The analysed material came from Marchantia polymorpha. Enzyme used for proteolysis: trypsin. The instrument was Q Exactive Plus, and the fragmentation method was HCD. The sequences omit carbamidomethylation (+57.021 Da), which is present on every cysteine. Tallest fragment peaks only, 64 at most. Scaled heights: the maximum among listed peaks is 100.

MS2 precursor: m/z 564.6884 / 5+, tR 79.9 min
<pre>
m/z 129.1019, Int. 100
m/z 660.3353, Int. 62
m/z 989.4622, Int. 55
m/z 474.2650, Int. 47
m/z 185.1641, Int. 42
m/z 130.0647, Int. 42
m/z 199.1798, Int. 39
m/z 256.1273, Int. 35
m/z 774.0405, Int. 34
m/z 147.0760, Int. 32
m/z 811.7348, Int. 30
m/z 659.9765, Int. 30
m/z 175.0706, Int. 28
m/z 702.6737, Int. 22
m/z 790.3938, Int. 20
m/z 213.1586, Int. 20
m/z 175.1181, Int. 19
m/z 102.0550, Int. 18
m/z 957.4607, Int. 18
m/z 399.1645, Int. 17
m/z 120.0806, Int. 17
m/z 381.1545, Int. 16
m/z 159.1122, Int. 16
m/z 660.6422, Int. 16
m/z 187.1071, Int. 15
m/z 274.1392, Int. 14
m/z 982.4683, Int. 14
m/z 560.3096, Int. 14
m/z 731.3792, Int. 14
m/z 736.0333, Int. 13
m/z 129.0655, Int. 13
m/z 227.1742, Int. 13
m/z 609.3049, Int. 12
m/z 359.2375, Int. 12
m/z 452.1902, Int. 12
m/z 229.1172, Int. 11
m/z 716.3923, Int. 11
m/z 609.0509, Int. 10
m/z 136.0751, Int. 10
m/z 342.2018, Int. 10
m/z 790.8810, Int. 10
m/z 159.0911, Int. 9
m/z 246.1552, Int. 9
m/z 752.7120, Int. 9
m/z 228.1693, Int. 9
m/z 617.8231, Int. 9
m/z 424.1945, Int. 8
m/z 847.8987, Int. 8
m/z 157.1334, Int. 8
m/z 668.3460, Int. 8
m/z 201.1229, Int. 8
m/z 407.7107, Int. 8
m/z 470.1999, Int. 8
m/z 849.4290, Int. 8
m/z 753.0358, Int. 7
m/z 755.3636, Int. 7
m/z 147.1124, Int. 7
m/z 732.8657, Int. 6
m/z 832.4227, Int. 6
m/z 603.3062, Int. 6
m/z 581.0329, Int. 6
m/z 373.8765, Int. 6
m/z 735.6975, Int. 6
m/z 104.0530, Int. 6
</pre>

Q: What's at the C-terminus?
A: Arginine (R).

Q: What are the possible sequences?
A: {"SSVLLDVKPWDDETDM[Oxidation]KKLEEAVR": "high"}

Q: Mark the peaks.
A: 102.0550 is imm. E | 104.0530 is imm. M | 147.0760 is a2 | 159.0911 is imm. W | 159.1122 is SV-CO internal | 175.0706 is b2 | 175.1181 is y1 | 185.1641 is VL-CO internal | 187.1071 is SV internal | 199.1798 is LL-CO internal | 201.1229 is LD-CO internal | 213.1586 is VL internal | 227.1742 is LL internal | 228.1693 is VK internal | 229.1172 is LD internal | 256.1273 is b3-H2O | 274.1392 is b3 | 342.2018 is LLD internal | 373.8765 is y9³⁺ | 399.1645 is PWD internal | 474.2650 is y4 | 560.3096 is y9²⁺ | 603.3062 is y5 | 609.3049 is y10-NH3²⁺ | 617.8231 is y10²⁺ | 659.9765 is y16³⁺ | 668.3460 is y11²⁺ | 702.6737 is y17³⁺ | 716.3923 is y6 | 732.8657 is y12²⁺ | 735.6975 is y18³⁺ | 736.0333 is y18³⁺ isotope | 774.0405 is y19³⁺ | 811.7348 is y20³⁺ | 847.8987 is y14²⁺ | 957.4607 is y16-CH4SO²⁺ | 989.4622 is y16²⁺